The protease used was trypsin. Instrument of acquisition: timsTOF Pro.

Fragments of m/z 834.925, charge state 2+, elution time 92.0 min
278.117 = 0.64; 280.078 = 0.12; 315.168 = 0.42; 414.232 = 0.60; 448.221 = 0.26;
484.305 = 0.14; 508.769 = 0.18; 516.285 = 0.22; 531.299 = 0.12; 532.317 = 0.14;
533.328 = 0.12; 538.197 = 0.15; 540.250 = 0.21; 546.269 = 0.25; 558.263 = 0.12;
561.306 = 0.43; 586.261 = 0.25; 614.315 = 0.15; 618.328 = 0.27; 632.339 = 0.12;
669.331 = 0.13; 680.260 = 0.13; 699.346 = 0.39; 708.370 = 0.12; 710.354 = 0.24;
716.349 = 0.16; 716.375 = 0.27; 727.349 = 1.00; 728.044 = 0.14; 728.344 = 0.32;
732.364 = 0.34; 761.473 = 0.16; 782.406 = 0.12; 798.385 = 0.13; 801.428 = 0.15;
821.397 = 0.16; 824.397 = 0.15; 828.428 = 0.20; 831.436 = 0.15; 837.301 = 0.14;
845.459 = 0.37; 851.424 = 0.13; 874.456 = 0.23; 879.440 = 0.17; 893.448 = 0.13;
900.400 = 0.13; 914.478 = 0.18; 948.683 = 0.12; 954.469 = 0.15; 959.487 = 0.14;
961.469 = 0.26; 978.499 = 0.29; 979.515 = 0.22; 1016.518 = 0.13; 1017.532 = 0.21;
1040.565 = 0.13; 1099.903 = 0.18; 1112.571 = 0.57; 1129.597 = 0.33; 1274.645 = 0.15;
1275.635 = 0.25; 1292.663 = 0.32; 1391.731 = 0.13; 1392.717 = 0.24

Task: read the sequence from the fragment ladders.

Since the precursor at m/z 834.925 has charge 2+, its neutral mass is 1667.835 Da.

y fragments, read from the C-terminus, starting with one water and one proton (19.018):
y2 278.117: +259.099 = a gap (could be C(+57.02) + V, or M + Q, in either order)
y4 540.250: +262.133 = a gap (could be V + Y, in either order)
y6 710.354: +170.104 = a gap (could be A + V, or G + L/I, in either order)
y7 824.397: +114.043 = N
Difference between MH+ and the last y ion: 844.45 = an open gap

b ladder, read from the N-terminal end, beginning with a proton (1.007):
b? 315.168: +314.161 = a gap (could be K + W, in either order)
b? 414.232: +99.064 = V
b? 561.306: +147.074 = F
b? 618.328: +57.022 = G
b? 732.364: +114.036 = N
b? 845.459: +113.095 = L/I
b? 959.487: +114.028 = N
b? 1016.518: +57.031 = G
b? 1129.597: +113.079 = L/I
b? 1292.663: +163.066 = Y
b? 1391.731: +99.068 = V
MH+ minus water minus the last b ion: 259.10 = a gap (could be C(+57.02) + V, or M + Q, in either order)

What the steps support is [314.161]VFGNLNGLYV[259.099]; they leave the rest open. Any L could be I.

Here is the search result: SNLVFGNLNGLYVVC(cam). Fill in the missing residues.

314.161 Da is SNL, whose residues add up to 314.159.
259.099 Da is VC(cam), whose residues add up to 259.099.
Its calculated mass is 1667.834 Da, and the precursor gives 1667.835.

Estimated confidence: very strong, 99%
Ions assigned:
y2 278.117
b3 315.168
b4 414.232
int(NGLY) 448.221
y4 540.250
b5 561.306
b6 618.328
y6 710.354
b7 732.364
y7 824.397
b8-NH3 828.428
b8 845.459
b9 959.487
b10 1016.518
b11-NH3 1112.571
b11 1129.597
b12-H2O 1274.645
b12-NH3 1275.635
b12 1292.663
b13 1391.731